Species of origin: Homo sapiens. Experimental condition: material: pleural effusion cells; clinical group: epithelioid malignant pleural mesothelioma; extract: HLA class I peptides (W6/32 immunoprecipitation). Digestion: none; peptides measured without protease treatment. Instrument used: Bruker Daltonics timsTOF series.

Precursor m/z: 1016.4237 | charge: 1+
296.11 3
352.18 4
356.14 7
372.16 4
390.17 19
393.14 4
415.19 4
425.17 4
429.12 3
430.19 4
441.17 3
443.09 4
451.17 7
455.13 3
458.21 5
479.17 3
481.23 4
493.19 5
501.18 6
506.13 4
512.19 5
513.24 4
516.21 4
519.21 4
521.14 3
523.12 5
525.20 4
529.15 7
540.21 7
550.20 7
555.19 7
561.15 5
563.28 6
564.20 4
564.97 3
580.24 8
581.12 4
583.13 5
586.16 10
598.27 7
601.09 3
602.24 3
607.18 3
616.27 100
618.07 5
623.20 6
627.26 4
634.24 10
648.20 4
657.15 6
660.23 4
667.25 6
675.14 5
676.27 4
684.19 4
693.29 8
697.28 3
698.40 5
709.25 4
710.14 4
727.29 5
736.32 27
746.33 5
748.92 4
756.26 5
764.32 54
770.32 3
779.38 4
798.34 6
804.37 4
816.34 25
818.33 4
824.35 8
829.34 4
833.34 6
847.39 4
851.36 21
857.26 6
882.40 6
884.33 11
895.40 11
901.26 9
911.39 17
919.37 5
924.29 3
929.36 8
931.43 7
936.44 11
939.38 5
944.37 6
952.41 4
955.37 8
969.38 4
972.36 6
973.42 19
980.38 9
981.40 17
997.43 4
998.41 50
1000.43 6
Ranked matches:
1. AEAEPEHSF (prob. 99%)
Mods: none
Formula: C44H61N11O17
Calculated monoisotopic mass: 1015.4247 Da
Precursor error: -8.1 ppm
Cleavages seen: 6 of 8
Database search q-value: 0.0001
Taxon: Homo sapiens
Measured neutral mass: 1015.416 Da
Order not shown by the fragments: A1-E2, A3-E4
Assignments: int(EPE) (356.14) | y3-H2O (372.16) | y3 (390.17) | int(EPEH) (493.19) | y4-H2O (501.18) | y4 (519.21) | y5-H2O (598.27) | y5 (616.27) | b6 (627.26) | y6-H2O (727.29) | a7 (736.32) | b7-H2O (746.33) | b7 (764.32) | y7-H2O (798.34) | y7 (816.34) | b8-H2O (833.34) | b8 (851.36) | p-H2O (998.41)